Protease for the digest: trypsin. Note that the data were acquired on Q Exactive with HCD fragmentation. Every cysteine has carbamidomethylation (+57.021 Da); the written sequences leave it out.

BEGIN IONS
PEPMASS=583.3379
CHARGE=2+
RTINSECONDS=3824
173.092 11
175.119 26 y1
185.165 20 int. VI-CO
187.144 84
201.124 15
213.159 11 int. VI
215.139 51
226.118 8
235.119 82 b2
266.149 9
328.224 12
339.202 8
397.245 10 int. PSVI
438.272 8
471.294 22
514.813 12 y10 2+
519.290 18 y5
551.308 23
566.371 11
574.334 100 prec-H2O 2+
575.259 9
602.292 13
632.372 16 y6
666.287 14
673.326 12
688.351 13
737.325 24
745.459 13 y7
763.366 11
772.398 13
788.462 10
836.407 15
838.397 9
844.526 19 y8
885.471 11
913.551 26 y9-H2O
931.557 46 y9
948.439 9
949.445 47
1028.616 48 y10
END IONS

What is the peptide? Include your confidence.
HPSVILGVSTR, probability 0.99

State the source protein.
AAA+ ATPase domain-containing protein (aq_240, O66604), residues 230 to 240.

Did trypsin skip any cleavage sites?
It has none.